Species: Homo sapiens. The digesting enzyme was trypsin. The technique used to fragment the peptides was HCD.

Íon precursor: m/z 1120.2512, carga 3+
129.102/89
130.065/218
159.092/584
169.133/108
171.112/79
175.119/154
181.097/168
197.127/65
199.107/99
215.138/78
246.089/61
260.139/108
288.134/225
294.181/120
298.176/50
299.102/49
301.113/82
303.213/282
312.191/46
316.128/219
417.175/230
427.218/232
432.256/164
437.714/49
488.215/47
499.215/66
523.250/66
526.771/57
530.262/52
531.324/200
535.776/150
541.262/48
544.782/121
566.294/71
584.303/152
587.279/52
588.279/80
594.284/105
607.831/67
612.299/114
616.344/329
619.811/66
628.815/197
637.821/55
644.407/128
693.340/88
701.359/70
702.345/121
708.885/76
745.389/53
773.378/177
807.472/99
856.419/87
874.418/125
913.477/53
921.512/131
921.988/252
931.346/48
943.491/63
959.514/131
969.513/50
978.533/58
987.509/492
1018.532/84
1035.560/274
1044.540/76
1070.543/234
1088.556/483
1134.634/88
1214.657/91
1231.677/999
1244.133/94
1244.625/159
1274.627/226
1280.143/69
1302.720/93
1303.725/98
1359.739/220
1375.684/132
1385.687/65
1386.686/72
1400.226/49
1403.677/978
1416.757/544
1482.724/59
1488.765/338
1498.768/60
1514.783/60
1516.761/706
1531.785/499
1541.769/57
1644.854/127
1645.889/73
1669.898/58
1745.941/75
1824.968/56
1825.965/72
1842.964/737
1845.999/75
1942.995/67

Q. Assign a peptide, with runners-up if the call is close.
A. EVSRDSVTITWEIPTIDGGAPVNNYIVEKR
Estimated probability: 0.99

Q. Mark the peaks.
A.
W immonium: 159.092
internal-PV-CO: 169.133
internal-PT-CO: 171.112
y1: 175.119
internal-PT-H2O: 181.097
internal-PV: 197.127
internal-PT: 199.107
internal-TI: 215.138
internal-TW-CO: 260.139
internal-TW: 288.134
internal-IPT-H2O: 294.181
internal-DGGA: 301.113
y2: 303.213
internal-IPT: 312.191
internal-WE: 316.128
internal-TWE: 417.175
internal-PTID: 427.218
y3: 432.256
b8++: 437.714
internal-ITWE: 530.262
y4: 531.324
b10-H2O++: 535.776
internal-PTIDGG: 541.262
b10++: 544.782
b5: 587.279
internal-PVNNY: 588.279
y10-NH3++: 607.831
y10++: 616.344
b11-H2O++: 628.815
b11++: 637.821
y5: 644.407
b12-H2O++: 693.340
internal-PVNNYI: 701.359
b12++: 702.345
y13++: 708.885
b7: 773.378
y6: 807.472
b8-H2O: 856.419
b8: 874.418
y17-NH3++: 913.477
y7: 921.512
y17++: 921.988
a9: 959.514
y18++: 978.533
b9: 987.509
y8-NH3: 1018.532
y8: 1035.560
b10-H2O: 1070.543
b10: 1088.556
y9: 1134.634
y10-NH3: 1214.657
y10: 1231.677
b11: 1274.627
y11: 1302.720
y11 isotope: 1303.725
y12: 1359.739
a12: 1375.684
b12: 1403.677
y13: 1416.757
a13: 1488.765
b13-H2O: 1498.768
b13: 1516.761
y14: 1531.785
y15: 1644.854
y17-H2O: 1824.968
y17-H2O isotope: 1825.965
y17: 1842.964
b17: 1942.995

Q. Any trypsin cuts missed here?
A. Missed after R4 and K29; count 2.

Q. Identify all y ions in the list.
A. y1, y2, y3, y4, y5, y6, y7, y8, y9, y10, y11, y12, y13, y14, y15, y17 and y18.

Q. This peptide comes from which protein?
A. Titin (TTN, Q8WZ42), residues 30475 to 30504.

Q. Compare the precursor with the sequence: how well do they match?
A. Theoretical m/z 1120.2474; mass error +3.4 ppm.